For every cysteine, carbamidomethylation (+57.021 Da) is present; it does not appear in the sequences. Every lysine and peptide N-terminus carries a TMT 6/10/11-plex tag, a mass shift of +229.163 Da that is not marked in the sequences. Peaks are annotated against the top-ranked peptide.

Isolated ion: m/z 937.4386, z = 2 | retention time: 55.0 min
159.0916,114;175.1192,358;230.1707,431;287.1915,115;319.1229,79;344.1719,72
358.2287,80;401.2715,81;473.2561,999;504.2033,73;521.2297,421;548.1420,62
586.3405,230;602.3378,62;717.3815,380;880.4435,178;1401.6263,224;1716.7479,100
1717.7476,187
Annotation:
175.1192: y1
521.2297: y3
1401.6263: y11
287.1915: b1
358.2287: b2
473.2561: b3
586.3405: b4
717.3815: b5
880.4435: b6
344.1719: y2-NH3
504.2033: y3-NH3
159.0916: W immonium
230.1707: tag ion
Peptide: GADIMYSGTIDCWR
Est. probability: 0.99
Molecular formula: C78[13C]4H125N20[15N]O25S2; Calculated mass: 1872.8701 Da; Precursor mass error: -4.0 ppm; Matched intensity: 87%; Cleavages seen: 8 of 13; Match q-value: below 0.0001; Protein: ADP/ATP translocase (slc25a5, Q8JHI0); Species: Danio rerio; Stretches of unproven order: S7-D11, C12-W13

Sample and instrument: Sample origin: Danio rerio. Sample details: material: testis; time: 21 days exposure. For digestion, trypsin was used. Instrument of acquisition: Q Exactive.